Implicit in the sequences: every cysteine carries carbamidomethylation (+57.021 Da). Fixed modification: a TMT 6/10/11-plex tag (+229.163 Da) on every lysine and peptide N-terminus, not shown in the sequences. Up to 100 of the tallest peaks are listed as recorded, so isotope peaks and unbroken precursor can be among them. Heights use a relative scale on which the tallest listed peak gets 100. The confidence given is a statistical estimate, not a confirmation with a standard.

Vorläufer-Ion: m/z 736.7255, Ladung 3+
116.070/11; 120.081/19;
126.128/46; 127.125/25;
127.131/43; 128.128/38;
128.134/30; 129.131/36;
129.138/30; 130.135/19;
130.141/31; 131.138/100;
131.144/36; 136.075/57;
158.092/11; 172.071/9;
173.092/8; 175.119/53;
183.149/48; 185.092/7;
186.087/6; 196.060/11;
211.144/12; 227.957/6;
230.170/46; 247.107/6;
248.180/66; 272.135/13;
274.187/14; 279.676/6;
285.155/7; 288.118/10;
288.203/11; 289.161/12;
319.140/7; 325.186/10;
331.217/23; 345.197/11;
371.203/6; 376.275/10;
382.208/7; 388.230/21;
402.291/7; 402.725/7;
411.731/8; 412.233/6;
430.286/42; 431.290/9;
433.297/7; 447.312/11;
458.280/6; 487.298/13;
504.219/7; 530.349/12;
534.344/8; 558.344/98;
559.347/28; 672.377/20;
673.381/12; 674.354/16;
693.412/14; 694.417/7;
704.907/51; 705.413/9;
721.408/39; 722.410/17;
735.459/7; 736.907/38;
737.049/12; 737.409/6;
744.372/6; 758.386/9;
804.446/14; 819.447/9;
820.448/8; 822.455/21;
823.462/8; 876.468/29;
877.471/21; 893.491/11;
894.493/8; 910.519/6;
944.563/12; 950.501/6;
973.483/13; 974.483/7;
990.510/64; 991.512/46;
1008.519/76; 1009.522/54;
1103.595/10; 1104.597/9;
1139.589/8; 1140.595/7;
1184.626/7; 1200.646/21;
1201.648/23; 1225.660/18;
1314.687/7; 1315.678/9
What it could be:
* TVQYTADPINGFNAVVNR [0.95]
PTMs: only the fixed ones
Chemical formula: C95[13C]4H155N26[15N]O30
Calculated monoisotopic mass: 2207.1538 Da
Explained intensity: 79%
Cleavages seen: 16 of 17
Order not shown by the fragments: N13-A14
Peaks accounted for: 175.119: y1; 289.161: y2; 388.230: y3; 487.298: y4; 672.377: y6; 819.447: y7; 876.468: y8; 990.510: y9; 1103.595: y10; 1200.646: y11; 1315.678: y12; 331.217: b1; 430.286: b2; 558.344: b3; 721.408: b4; 822.455: b5; 893.491: b6; 1008.519: b7; 158.092: y1-NH3; 272.135: y2-NH3; 371.203: y3-NH3; 973.483: y9-NH3; 804.446: b5-H2O; 1314.687: b10-H2O; 402.291: a2; 530.349: a3; 693.412: a4; 172.071: internal-NG; 173.092: internal-TA; 183.149: internal-PI-CO; 186.087: internal-NA; 211.144: internal-PI; 285.155: internal-ING; 288.118: internal-TAD; 319.140: internal-NGF; 325.186: internal-PIN; 382.208: internal-PING; 120.081: imm. F; 136.075: imm. Y; 230.170: tag ion; 126.128: reporter; 127.125: reporter; 127.131: reporter; 128.128: reporter; 128.134: reporter; 129.131: reporter; 129.138: reporter; 130.135: reporter; 130.141: reporter; 131.138: reporter; 131.144: reporter; 431.290: b2 isotope; 559.347: b3 isotope; 673.381: y6 isotope; 694.417: a4 isotope; 722.410: b4 isotope; 820.448: y7 isotope; 823.462: b5 isotope; 877.471: y8 isotope; 894.493: b6 isotope; 974.483: y9-NH3 isotope; 991.512: y9 isotope; 1009.522: b7 isotope; 1104.597: y10 isotope; 1201.648: y11 isotope

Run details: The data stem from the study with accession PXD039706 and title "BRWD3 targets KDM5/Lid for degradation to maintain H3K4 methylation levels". Sampled organism(s): Drosophila melanogaster. Enzyme used for proteolysis: trypsin. Fragmentation: HCD; instrument: Orbitrap Fusion.